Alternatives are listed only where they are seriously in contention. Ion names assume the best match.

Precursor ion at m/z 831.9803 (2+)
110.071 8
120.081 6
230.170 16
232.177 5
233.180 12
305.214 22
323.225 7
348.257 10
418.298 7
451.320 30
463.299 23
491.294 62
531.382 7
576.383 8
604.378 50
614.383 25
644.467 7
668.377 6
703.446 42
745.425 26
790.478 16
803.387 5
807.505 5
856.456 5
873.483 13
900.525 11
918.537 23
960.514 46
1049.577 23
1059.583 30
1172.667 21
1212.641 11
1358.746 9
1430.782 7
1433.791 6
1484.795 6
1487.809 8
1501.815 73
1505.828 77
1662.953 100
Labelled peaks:
y1	451.320
y2	614.383
y3	745.425
y4	873.483
y5	960.514
y6	1059.583
y7	1172.667
b1	491.294
b2	604.378
b3	703.446
b4	790.478
b5	918.537
b6	1049.577
b7	1212.641
y4-NH3	856.456
b5-H2O	900.525
a1	463.299
a2	576.383
parent	1662.953
tag ion	305.214
Peptide: [TMTpro]-WIVSQMYK[TMTpro] - high, 99%
Mods: a TMTpro tag on the N-terminus and a TMTpro tag on K8
Elemental formula: C66[13C]14H125N13[15N]4O18S
Calculated mass: 1661.9460 Da
Protein: GTPase activating protein and VPS9 domains 1 (Gapvd1, A0A8I5Y674)
Position in protein: 282-289

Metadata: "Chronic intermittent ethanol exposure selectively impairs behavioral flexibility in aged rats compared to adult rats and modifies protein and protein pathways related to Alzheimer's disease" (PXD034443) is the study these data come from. Source species: Rattus norvegicus. The sample: material: hippocampus; time: aged (70 weeks old at start); tmt mix: ethanol gavage and water gavage rats; fraction: 1. The peptides result from digestion with trypsin. Acquired on Q Exactive HF.